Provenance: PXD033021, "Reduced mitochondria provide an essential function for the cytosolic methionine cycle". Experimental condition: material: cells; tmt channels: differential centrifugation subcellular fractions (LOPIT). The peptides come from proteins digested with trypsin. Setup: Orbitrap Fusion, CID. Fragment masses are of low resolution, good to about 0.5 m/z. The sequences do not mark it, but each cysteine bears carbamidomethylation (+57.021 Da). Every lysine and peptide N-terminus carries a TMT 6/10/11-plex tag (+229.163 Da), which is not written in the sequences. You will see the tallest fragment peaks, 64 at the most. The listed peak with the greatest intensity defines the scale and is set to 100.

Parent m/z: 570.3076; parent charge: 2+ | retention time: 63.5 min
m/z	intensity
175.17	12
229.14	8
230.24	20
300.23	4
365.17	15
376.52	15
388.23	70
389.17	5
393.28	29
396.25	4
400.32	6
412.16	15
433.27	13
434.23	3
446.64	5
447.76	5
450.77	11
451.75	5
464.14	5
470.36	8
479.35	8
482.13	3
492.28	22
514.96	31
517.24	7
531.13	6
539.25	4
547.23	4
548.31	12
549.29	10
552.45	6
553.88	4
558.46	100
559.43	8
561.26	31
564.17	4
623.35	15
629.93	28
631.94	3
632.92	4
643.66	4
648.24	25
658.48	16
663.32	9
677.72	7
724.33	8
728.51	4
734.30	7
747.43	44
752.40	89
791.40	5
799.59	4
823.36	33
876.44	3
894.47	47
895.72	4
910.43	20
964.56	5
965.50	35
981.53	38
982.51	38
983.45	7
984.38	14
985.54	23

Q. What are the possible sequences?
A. {"YVMEAAAR": "near certain, 99%"}

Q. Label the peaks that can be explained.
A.
752.40 b4
388.23 y4
894.47 b6
747.43 y7
965.50 b7
823.36 b5
561.26 prec-H2O^2
393.28 b1
648.24 y6
492.28 b2
365.17 a1 or y7-H2O^2
623.35 b3
175.17 y1
229.14 y2-NH3
734.30 b4-H2O
517.24 y5
389.17 y4 13C
300.23 y3-NH3
876.44 b6-H2O

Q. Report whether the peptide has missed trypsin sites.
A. No missed sites.

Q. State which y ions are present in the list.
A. y1, y4, y5, y6 and y7.